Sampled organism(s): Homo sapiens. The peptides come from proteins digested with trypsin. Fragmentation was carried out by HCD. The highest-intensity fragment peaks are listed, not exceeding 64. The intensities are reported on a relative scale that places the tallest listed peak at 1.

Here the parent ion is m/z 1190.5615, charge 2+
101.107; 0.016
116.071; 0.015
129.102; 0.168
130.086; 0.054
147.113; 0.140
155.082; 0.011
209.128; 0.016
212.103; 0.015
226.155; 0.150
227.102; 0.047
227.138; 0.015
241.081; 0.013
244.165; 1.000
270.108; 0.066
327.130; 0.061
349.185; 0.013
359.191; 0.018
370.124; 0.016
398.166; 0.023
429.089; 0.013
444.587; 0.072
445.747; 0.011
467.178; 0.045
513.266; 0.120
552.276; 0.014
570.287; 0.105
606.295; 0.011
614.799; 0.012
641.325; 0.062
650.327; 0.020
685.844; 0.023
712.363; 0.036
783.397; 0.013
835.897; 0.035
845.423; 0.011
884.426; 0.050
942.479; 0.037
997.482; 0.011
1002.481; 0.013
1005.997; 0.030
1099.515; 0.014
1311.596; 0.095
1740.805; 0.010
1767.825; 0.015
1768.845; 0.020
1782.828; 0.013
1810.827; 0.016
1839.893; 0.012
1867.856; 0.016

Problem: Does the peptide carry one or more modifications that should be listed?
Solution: Yes. To be listed: cyclisation to pyroglutamate on the N-terminus.

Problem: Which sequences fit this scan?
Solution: [-17.0265]-QEEPPPGPQRPDQSAAAAGPGDPK, near certain

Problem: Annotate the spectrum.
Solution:
m/z 147.11: y1
m/z 244.17: y2
m/z 359.19: y3
m/z 513.27: y5
m/z 570.29: y6
m/z 641.33: y7
m/z 712.36: y8
m/z 783.40: y9
m/z 1006.00: y21²⁺
m/z 241.08: b2
m/z 370.12: b3
m/z 467.18: b4
m/z 1099.52: b10
m/z 1311.60: b12
m/z 1810.83: b18
m/z 1867.86: b19
m/z 129.10: y1-H2O
m/z 130.09: y1-NH3
m/z 226.16: y2-H2O
m/z 227.14: y2-NH3
m/z 552.28: y6-H2O
m/z 997.48: y21-NH3²⁺
m/z 1782.83: a18
m/z 155.08: int. PG
m/z 212.10: int. GPG
m/z 227.10: int. EP
m/z 270.11: int. PGD
m/z 327.13: int. GPGD
m/z 349.19: int. PPPG
m/z 101.11: Imm-K

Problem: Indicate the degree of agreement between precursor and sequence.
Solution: Calculated m/z: 1190.5618; error: -0.3 ppm.

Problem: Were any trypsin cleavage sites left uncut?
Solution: Missed sites: 0.

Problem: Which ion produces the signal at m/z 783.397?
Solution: m/z 783.397 corresponds to y9, i.e. the last 9 residues (AAAGPGDPK), charge 1+.